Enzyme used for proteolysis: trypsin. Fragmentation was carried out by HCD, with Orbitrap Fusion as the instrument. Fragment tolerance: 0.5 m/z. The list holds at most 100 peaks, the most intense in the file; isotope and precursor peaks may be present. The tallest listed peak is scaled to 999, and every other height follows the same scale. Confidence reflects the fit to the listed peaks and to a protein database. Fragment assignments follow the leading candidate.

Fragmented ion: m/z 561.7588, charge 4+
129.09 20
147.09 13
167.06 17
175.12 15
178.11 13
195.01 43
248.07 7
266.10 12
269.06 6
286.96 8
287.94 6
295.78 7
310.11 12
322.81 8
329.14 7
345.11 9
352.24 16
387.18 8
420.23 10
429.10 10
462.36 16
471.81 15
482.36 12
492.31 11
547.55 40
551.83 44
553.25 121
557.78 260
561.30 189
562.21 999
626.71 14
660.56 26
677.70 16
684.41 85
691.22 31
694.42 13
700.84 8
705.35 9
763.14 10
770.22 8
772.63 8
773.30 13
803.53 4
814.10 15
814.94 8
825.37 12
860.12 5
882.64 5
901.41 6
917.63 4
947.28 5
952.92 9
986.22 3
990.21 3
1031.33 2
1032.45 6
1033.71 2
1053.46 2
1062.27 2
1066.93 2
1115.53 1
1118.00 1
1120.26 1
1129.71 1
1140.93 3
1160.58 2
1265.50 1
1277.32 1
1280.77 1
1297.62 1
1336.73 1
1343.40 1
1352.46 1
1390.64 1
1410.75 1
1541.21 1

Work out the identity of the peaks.
147.09 → y1 +K
420.23 → y3 +SW
322.81 → y5^2+ +HS
773.30 → y6 +E
387.18 → y6^2+
901.41 → y7 +K
1032.45 → y8 +M
1297.62 → y10 +HQ
770.22 → y12^2+ +NQ
814.10 → y13^2+ +S
660.56 → y17^3+
684.41 → y18^3+ +A
195.01 → b2 +GH
266.10 → b3 +A
705.35 → b8
129.09 → y1-18
248.07 → b3-18

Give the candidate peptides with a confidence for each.
GHASGAHSNQHQMKEHSSWK
Estimated confidence: very strong, 99%

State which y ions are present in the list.
y1, y3, y5, y6, y7, y8, y10, y12, y13, y17 and y18.

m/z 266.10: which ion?
m/z 266.10, ion b3, the first 3 residues (GHA), charge 1+.